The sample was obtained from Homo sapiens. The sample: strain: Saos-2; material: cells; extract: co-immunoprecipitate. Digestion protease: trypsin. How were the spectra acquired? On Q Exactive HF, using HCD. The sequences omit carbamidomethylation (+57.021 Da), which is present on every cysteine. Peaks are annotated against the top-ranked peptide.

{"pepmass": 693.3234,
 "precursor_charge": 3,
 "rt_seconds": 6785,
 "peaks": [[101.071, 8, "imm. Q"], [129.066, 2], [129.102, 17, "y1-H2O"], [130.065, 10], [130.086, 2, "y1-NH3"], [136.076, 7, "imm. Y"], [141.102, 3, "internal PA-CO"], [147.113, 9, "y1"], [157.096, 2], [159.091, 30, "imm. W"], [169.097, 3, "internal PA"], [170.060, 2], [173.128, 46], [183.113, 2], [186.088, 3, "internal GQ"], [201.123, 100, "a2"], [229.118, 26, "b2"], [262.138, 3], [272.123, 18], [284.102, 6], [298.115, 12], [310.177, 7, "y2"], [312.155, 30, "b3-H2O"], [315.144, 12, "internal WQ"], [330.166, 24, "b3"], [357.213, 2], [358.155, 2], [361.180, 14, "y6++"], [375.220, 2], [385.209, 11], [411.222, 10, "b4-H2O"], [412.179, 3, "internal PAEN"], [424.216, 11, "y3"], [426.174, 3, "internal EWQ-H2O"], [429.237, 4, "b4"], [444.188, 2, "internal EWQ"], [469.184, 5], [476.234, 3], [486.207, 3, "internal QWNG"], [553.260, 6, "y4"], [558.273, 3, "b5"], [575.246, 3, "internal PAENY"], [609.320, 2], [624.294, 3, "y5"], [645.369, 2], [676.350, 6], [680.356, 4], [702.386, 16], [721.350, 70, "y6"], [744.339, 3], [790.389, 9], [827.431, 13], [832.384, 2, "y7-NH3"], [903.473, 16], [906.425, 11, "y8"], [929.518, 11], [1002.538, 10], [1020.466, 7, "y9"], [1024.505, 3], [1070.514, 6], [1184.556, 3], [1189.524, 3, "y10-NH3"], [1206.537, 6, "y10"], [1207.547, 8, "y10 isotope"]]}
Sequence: DITVEWQWNGQPAENYK (99%)
Modifications: none | Molecular formula: C94H132N24O30 | Calculated monoisotopic mass: 2076.9541 Da | Precursor mass error: -2.8 ppm | Backbone bonds with an ion: 13 of 16 | Order taken from the database: D1-I2, W6-Q7, G10-Q11